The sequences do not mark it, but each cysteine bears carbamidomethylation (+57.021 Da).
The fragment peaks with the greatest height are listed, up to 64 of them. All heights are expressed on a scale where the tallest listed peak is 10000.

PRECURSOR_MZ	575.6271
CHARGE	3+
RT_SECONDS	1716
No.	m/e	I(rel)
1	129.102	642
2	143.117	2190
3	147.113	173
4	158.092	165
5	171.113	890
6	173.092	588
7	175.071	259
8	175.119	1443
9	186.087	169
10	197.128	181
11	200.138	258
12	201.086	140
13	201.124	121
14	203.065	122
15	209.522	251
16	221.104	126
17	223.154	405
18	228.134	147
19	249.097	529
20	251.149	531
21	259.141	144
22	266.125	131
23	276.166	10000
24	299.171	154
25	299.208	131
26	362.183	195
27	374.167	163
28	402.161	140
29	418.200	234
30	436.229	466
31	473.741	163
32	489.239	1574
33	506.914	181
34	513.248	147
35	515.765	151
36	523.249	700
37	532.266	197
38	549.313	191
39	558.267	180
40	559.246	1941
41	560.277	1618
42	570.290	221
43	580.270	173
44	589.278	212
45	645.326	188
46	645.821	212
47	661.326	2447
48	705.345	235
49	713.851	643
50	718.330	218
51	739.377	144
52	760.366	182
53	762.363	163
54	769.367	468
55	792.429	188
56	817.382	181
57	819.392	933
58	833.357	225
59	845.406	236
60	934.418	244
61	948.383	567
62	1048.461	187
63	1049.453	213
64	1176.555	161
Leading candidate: AVQHIKDNGTTAANER (confidence 99%)
Calculated mass: 1723.8602 Da
Precursor error: -0.4 ppm
Share of listed intensity explained: 48%
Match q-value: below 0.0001
Protein: Pup--protein ligase (pafA, A0A9R0NZE2)
Position in protein: 286-301
Species: Amycolatopsis mediterranei
Precursor neutral mass: 1723.859 Da
Order not fixed by the main ion series: A1-V2, N14-E15
Interpreted peaks: y6 = 661.326 | a2 = 143.117 | y5 = 560.277 | y4 = 489.239 | y1 = 175.119 | y8 = 819.392 | b2 = 171.113 | y13^2 = 713.851 | int TA = 173.092 | int HI = 251.149 | y14-NH3^2 = 769.367 | b4 = 436.229 | int HI-CO = 223.154 | int VQ-CO = 200.138 | y13-NH3^2 = 705.345 | y3 = 418.200 | b13-NH3^2 = 645.821 | b5 = 549.313 | b7 = 792.429 | y12^2 = 645.326 | y10 = 1048.461 | y11-NH3^2 = 580.270 | int AN = 186.087 | y1-NH3 = 158.092 | int NGTT = 374.167 | y7 = 762.363 | b9-NH3^2 = 473.741 | y11 = 1176.555 | b3 = 299.171 | int VQ = 228.134 | int QH = 266.125

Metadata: This one is from Amycolatopsis mediterranei S699. Sample conditions: material: cells. Digestion: trypsin. The experiment used Q Exactive as its mass spectrometer.